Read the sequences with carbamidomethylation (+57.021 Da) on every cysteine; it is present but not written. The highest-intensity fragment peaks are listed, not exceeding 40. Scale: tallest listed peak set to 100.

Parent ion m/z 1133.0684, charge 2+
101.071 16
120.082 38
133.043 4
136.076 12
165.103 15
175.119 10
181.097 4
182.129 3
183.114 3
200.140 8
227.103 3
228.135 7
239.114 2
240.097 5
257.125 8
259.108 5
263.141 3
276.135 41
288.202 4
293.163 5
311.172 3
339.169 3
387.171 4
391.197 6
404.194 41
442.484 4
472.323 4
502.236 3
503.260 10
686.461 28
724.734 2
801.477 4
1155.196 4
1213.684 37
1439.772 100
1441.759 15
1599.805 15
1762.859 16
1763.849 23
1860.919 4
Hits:
#1 FQQVYCPEPSVEDTIAILR	0.99
Elemental formula: C101H157N25O32S; Monoisotopic mass: 2264.1147 Da; Bond coverage: 11 of 18; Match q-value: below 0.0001; Measured neutral mass: 2264.122 Da
Peak assignments:
101.07  imm(Q)
120.08  imm(F)
133.04  imm(C(cam))
136.08  imm(Y)
175.12  y1
200.14  QV-CO internal
227.10  PE internal
228.14  QV internal
257.13  QQ internal
259.11  b2-NH3
263.14  VY internal
276.14  b2
288.20  y2
387.17  b3-NH3
391.20  QVY internal
404.19  b3
472.32  y4
503.26  b4
686.46  y6
801.48  y7
1213.68  y11
1439.77  y13
1599.81  y14
1762.86  y15
1763.85  y15 iso1

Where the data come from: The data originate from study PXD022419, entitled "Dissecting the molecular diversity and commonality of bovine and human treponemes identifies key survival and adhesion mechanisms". Sample details: material: cell pellet. Protein cleavage by trypsin. Spectra from Q Exactive.